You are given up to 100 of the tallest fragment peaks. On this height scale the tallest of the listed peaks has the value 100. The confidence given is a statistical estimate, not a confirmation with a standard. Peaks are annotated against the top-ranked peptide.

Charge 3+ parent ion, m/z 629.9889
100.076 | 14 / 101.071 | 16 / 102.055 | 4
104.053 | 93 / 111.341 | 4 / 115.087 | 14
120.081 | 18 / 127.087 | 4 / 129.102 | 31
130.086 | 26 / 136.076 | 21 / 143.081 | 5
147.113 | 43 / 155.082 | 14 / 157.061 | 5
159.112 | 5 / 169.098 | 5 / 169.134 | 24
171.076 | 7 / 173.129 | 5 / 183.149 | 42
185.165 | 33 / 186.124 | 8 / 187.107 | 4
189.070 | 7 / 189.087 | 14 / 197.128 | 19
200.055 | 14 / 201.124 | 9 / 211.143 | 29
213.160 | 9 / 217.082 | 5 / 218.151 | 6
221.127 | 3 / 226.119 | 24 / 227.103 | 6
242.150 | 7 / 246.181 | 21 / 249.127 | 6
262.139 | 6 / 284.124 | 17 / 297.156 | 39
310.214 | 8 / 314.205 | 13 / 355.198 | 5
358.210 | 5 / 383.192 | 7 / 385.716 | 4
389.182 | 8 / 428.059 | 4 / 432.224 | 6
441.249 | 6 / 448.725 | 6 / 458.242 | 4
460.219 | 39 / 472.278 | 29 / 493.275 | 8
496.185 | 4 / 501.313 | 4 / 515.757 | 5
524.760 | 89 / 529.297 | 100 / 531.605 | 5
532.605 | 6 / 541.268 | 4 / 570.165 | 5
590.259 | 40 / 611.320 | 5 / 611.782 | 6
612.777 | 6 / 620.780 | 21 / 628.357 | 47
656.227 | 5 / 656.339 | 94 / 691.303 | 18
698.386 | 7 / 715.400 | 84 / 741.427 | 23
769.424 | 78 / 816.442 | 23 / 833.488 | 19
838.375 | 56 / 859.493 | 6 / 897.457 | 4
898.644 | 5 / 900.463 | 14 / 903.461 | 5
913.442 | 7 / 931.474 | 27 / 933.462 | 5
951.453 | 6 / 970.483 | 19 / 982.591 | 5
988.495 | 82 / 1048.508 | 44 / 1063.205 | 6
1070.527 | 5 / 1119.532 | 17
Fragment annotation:
101.071 → immonium Q
102.055 → immonium E
104.053 → immonium M
127.087 → internal GP-CO
129.102 → y1-H2O
130.086 → y1-NH3
136.076 → immonium Y
147.113 → y1
155.082 → internal GP
159.112 → internal SV-CO
169.098 → internal AP
169.134 → internal PV-CO
171.076 → internal TS-H2O
185.165 → internal VI-CO
187.107 → internal SV
189.070 → internal MG
189.087 → internal TS
197.128 → internal PV
213.160 → internal VI
217.082 → internal N(deam)T
226.119 → internal PQ
227.103 → internal PE
246.181 → y2
284.124 → internal GPE
297.156 → internal PQA
310.214 → internal PVI
383.192 → internal VGPE
389.182 → b3
432.224 → a4
460.219 → b4
472.278 → y4
493.275 → internal PQAPV
529.297 → y5
656.339 → b6
715.400 → y7
741.427 → a7
769.424 → b7
816.442 → y8
900.463 → b8
931.474 → y9
970.483 → y10-H2O
988.495 → y10
1119.532 → y11
Call: YPQAPVIMGN(deam)TSVGPEVK 99%
Modified residues: deamidation on N10; Chemical formula: C84H134N20O27S; Calculated mass: 1886.9448 Da; Precursor error: +0.0 ppm; Bond coverage: 12 of 17; Protein match: Aldehyde oxidase (AOX1, Q06278); Species: Homo sapiens

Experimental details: The specimen is from Homo sapiens. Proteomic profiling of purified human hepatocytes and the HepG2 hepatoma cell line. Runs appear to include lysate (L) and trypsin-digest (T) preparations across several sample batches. The protease here was trypsin. The method of fragmentation was HCD.